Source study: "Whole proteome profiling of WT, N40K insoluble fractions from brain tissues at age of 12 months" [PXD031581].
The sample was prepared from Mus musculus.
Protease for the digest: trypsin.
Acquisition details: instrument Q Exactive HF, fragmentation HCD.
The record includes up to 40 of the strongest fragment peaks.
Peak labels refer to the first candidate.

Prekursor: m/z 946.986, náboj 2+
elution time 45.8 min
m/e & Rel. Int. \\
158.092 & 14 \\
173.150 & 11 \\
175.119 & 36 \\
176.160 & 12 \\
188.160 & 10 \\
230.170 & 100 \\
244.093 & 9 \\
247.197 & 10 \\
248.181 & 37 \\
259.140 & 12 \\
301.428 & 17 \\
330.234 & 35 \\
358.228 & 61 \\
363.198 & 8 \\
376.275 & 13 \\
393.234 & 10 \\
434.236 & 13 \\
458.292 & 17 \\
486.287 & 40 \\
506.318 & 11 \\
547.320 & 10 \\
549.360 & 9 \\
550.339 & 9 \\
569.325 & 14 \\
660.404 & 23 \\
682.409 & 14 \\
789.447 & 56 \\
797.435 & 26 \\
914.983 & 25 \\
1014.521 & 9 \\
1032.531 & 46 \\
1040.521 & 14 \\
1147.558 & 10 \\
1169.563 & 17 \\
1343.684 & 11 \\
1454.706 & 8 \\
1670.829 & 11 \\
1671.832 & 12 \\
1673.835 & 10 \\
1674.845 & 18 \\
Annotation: y1 +R (175.119), y3 +ST (363.198), y4 +A (434.236), y5 +L (547.320), y6 +L (660.404), y7 +E (789.447), y9 +QD (1032.531), y10 +D (1147.558), b1 +[+229.1629]-Q (358.228), b2 +Q (486.287), y1-NH3 (158.092), y2-NH3 (259.140), y9-H2O (1014.521), y12-CH4SO (1343.684), b3-CH4SO (569.325), b4-CH4SO (682.409), b5-CH4SO (797.435), b7-CH4SO (1040.521), b8-CH4SO (1169.563), a1 (330.234), a2 (458.292), precursor-CH4SO^2+ (914.983), int DQ (244.093), tag ion (230.170)
Leading candidate: [+229.1629]-QQM[+15.9949]LDQDELLASTR
Confidence: 99%
Molecular formula: C75[13C]4H134N21[15N]O29S
Intensity explained: 75%
Bonds covered: 10 of 13
Observed mass: 1891.957 Da